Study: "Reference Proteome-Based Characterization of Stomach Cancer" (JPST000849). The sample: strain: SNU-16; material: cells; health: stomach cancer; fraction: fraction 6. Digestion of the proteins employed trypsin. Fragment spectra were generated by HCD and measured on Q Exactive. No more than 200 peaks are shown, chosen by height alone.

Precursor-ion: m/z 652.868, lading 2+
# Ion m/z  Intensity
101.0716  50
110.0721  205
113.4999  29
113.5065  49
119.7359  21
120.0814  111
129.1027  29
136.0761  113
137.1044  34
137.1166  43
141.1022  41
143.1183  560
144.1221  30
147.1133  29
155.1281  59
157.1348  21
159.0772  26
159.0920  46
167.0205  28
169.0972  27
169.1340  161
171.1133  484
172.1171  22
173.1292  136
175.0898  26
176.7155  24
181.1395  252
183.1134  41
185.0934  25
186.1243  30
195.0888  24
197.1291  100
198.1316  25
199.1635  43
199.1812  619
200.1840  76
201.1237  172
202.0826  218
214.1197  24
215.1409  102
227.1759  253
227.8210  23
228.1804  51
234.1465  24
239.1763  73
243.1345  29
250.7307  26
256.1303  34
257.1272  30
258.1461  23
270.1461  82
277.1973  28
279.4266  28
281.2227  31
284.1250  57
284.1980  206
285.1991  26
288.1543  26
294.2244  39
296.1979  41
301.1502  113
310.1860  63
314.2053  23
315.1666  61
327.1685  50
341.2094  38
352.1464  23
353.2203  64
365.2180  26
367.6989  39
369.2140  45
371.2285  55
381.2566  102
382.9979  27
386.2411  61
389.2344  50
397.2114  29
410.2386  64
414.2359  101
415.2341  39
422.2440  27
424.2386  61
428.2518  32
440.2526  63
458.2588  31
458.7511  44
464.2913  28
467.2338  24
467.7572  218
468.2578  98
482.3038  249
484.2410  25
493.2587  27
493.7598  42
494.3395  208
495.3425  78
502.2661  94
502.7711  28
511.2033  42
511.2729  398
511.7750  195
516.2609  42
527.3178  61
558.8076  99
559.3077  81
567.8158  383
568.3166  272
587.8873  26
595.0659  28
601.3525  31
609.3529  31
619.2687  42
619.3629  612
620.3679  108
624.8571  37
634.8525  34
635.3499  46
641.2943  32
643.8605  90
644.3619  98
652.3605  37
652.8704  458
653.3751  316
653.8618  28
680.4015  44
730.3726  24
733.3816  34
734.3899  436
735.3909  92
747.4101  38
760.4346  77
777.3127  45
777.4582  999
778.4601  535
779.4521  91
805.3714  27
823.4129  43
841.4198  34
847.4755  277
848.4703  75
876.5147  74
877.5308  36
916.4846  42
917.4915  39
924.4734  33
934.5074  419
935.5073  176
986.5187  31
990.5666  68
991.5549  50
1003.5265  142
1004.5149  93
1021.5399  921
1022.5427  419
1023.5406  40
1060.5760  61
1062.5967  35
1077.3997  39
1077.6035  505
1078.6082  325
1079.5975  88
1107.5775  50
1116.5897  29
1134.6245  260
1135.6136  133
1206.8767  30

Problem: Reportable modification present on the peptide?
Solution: Yes, it has a heavy SILAC label on R12.

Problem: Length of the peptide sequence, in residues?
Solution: The peptide is 12 residues long.

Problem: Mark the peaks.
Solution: 110.0721 H immonium, 143.1183 a2, 144.1221 a2 M+1, 171.1133 b2, 172.1171 b2 M+1, 173.1292 int LS-CO, 181.1395 y1, 183.1134 int LS-H2O, 199.1812 int LL-CO, 200.1840 int LL-CO M+1, 201.1237 int LS, 227.1759 int LL, 228.1804 int LL M+1, 270.1461 int LSS-H2O, 277.1973 y2-NH3, 284.1980 b3, 285.1991 b3 M+1, 288.1543 int LSS, 294.2244 y2, 353.2203 b4-H2O, 367.6989 y6^2, 371.2285 b4, 381.2566 y3, 415.2341 y7-H2O^2, 424.2386 y7^2, 440.2526 b5-H2O, 458.2588 b5, 458.7511 y8-H2O^2, 464.2913 y4-H2O, 467.7572 y8^2, 468.2578 y8^2 M+1, 482.3038 y4, 502.2661 y9-H2O^2, 502.7711 y9-H2O^2 M+1, 511.2729 y9^2, 511.7750 y9^2 M+1, 558.8076 y10-H2O^2, 559.3077 y10-H2O^2 M+1, 567.8158 y10^2, 568.3166 y10^2 M+1, 601.3525 y5-H2O, 619.3629 y5, 620.3679 y5 M+1, 643.8605 precursor-H2O^2, 644.3619 precursor-H2O^2 M+1, 652.8704 precursor^2, 653.3751 precursor^2 M+1, 734.3899 y6, 735.3909 y6 M+1, 847.4755 y7, 924.4734 b9, 934.5074 y8, 935.5073 y8 M+1, 1003.5265 y9-H2O, 1004.5149 y9-NH3, 1021.5399 y9, 1022.5427 y9 M+1, 1023.5406 y9 M+2, 1134.6245 y10

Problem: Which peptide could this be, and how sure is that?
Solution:
#1 GLLSSLDHTSIR(+6.02) [confident]

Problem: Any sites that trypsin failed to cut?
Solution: The peptide contains none.